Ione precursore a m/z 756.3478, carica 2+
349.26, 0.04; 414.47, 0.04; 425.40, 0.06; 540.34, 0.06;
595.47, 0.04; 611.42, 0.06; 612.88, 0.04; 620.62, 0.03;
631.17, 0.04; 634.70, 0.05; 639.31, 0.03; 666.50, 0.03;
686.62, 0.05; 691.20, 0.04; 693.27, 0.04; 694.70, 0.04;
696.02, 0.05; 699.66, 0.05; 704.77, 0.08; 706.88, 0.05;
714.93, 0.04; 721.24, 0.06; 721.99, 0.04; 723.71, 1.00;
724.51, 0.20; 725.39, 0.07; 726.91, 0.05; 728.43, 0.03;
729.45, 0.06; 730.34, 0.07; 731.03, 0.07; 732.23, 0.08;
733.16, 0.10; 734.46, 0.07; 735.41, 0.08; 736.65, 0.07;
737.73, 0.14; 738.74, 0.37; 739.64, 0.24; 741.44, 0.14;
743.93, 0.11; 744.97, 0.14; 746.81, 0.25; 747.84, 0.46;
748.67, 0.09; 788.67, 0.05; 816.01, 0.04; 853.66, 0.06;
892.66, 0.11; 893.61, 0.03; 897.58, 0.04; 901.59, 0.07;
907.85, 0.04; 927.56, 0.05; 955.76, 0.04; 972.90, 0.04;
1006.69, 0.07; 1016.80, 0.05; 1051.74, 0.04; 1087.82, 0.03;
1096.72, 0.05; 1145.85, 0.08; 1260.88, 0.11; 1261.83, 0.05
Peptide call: NHDEYEIADHLR (99%)
Chemical formula: C64H94N20O23
Calculated mass: 1510.6801 Da
Precursor error: +0.6 ppm
Matched intensity: 19%
Cleavages seen: 8 of 11
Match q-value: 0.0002
Observed mass: 1510.681 Da
Peaks accounted for: 747.84 [precursor-H2O 2+] | 1260.88 [y(10)] | 1145.85 [y(9)] | 901.59 [b(7)] | 425.40 [y(3)] | 540.34 [y(4)] | 853.66 [y(7)] | 611.42 [y(5)] | 1016.80 [y(8)] | 1261.83 [y(10) iso1] | 788.67 [b(6)] | 349.26 [b(3)-H2O] | 1087.82 [b(9)]

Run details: Sampled organism(s): Selaginella moellendorffii. Protease used: trypsin. The instrument in this experiment was Orbitrap Fusion Lumos. Expect fragment mass errors of up to 0.5 m/z.